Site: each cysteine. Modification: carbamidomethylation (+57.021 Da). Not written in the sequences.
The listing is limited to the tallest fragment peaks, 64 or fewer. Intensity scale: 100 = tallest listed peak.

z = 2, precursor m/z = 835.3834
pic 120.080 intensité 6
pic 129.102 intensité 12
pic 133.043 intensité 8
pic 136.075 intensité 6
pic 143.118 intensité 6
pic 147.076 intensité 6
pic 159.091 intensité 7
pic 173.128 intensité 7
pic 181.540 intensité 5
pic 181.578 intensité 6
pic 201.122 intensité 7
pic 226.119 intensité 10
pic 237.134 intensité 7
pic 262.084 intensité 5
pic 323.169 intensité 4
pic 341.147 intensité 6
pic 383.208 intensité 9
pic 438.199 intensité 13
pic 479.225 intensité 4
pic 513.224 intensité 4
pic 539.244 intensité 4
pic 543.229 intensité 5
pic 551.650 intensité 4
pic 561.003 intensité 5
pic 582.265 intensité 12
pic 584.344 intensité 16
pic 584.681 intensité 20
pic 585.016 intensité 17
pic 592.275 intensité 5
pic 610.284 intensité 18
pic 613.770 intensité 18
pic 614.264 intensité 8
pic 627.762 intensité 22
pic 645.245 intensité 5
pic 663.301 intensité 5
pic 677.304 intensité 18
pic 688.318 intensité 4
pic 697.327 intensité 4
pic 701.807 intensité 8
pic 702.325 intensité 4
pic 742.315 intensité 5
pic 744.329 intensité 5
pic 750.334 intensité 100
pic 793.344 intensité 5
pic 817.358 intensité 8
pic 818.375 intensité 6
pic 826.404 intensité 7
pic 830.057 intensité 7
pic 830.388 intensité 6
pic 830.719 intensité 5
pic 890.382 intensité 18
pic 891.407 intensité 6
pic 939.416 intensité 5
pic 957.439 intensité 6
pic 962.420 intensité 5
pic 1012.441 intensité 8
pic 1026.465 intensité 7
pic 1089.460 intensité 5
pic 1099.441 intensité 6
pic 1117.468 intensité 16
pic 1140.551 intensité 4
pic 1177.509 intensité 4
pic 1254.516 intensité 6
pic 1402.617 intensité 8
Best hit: AVPPQDTAPYSCHVQ (prob. 0.99)
Precursor mass error: -2.6 ppm; Cleavages seen: 8 of 14; Species: Homo sapiens; Observed mass: 1668.752 Da; Residues the ladder does not order: A1-V2, P4-Q5, D6-A8, Y10-S11, H13-V14
Matched peaks: imm C(cam) at 133.043, imm Y at 136.075, a2 at 143.118, y1 at 147.076, internal PQD at 341.147, y3 at 383.208, internal PPQD at 438.199, internal PPQDT at 539.244, y4 at 543.229, internal PPQDTA at 610.284, internal PYSCH at 645.245, y12++ at 701.807, y13++ at 750.334, y6 at 793.344, y7 at 890.382, y10 at 1177.509, y12 at 1402.617

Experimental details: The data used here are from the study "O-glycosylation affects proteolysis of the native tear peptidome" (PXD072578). The biological source of the sample is Homo sapiens. Experimental condition: material: tear fluid; extract: endogenous peptides (10 kDa filtrate). Enzyme field: none; sample not digested. The instrument in this experiment was Orbitrap Eclipse; ions were fragmented by HCD.